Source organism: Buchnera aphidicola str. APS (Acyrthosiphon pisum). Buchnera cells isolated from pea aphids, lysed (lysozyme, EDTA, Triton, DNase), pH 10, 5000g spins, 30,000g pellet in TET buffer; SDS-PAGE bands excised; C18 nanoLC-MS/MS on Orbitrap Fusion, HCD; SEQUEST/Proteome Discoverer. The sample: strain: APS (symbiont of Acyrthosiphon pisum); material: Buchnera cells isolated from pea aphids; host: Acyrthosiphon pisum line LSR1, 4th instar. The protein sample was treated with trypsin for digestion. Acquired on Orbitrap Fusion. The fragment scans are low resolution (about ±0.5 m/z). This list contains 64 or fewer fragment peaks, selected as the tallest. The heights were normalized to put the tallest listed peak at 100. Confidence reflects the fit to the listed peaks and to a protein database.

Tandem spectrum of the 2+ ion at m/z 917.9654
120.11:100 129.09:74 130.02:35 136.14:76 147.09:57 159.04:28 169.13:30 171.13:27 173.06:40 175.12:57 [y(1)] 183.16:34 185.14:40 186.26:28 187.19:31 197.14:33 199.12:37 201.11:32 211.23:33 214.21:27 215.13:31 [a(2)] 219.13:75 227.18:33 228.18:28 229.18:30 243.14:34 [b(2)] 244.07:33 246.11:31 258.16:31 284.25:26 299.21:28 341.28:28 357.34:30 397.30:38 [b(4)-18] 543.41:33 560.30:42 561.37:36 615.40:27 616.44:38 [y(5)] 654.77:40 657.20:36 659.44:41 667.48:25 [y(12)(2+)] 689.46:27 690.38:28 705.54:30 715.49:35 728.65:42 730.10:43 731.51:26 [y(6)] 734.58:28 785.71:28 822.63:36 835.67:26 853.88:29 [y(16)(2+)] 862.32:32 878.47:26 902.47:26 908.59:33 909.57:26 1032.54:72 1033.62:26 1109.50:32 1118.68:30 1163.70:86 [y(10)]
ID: ELATSGIM(+15.99)LTADENVVR, 99%
Elemental formula: C76H131N21O29S | Calculated monoisotopic mass: 1833.9142 Da | Cleavages seen: 7 of 16 | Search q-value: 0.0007 | Observed mass: 1833.916 Da | Order not fixed by the main ion series: A3-S5, G6-I7, M8-A11, E13-V16